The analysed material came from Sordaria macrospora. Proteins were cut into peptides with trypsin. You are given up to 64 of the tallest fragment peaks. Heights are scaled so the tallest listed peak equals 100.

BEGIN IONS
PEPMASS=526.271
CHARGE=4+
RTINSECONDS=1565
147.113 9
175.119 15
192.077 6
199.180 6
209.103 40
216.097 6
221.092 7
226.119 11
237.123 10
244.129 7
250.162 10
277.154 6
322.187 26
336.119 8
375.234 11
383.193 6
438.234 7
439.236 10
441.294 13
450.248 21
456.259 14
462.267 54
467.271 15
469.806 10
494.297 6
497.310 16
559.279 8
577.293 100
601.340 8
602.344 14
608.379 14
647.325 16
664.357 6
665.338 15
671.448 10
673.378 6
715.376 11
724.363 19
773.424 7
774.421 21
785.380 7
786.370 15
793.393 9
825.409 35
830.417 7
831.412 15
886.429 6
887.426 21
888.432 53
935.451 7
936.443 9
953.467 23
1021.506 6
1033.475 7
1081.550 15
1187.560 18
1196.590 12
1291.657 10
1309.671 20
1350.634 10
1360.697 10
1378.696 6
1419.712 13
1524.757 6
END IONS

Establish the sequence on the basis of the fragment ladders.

Precursor neutral mass is 2101.055 Da (m/z 526.271, charge state 4+).

With water plus a proton (19.018) as the starting point, the y ladder from the C-terminus reads:
y1 175.119: +156.101 = R
y3 375.234: +200.115 = a gap that fits L/I + S, or T + V (order open)
y4 462.267: +87.033 = S
y5 577.293: +115.026 = D
y6 724.363: +147.070 = F
y7 825.409: +101.046 = T
y8 953.467: +128.058 = Q
y9 1081.550: +128.083 = K
y10 1196.590: +115.040 = D
y11 1309.671: +113.081 = L/I
y13 1524.757: +215.086 = a gap that fits N + T, or Q + S (order open)
MH+ minus the last y ion: 577.31 = a gap, not read here

b-ion ladder, read starting at the N-terminus, from a single proton (1.007):
b2 209.103: +208.096 = a gap that fits A + H (order open)
b3 322.187: +113.084 = L/I
b4 450.248: +128.061 = Q
b6 665.338: +215.090 = a gap that fits N + T, or Q + S (order open)
b7 793.393: +128.055 = Q
b9 1021.506: +228.113 = a gap that fits D + L/I, or E + V, or M + P (order open)
b ion 1378.696: +357.190 = a gap, not read here

The complement of y 1524.757 lies 128.06 from b 450.248: Q
The complement of y 1524.757 lies 87.03 from b 665.338: S

That gives (208.096 Da)LQQSQLDKQTFDS(200.115 Da)R; these steps do not settle the rest. L stands for leucine or isoleucine, which have the same mass.

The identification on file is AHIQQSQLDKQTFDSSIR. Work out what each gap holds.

208.096 = AH (calculated 208.096)
200.115 = SI (calculated 200.116)
Whole peptide: calculated 2101.055 Da, measured 2101.055.

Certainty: 99%
Identified fragments: y1 at 175.119, b2 at 209.103, int QS at 216.097, int DK at 244.129, b3 at 322.187, y3 at 375.234, b4 at 450.248, y4 at 462.267, y5-H2O at 559.279, y5 at 577.293, b6-H2O at 647.325, b6 at 665.338, y6 at 724.363, b7 at 793.393, y7 at 825.409, y8-H2O at 935.451, y8-NH3 at 936.443, y8 at 953.467, b9 at 1021.506, y9 at 1081.550, y10 at 1196.590, y11-H2O at 1291.657, y11 at 1309.671, b12-H2O at 1360.697, b12 at 1378.696, y12-H2O at 1419.712, y13 at 1524.757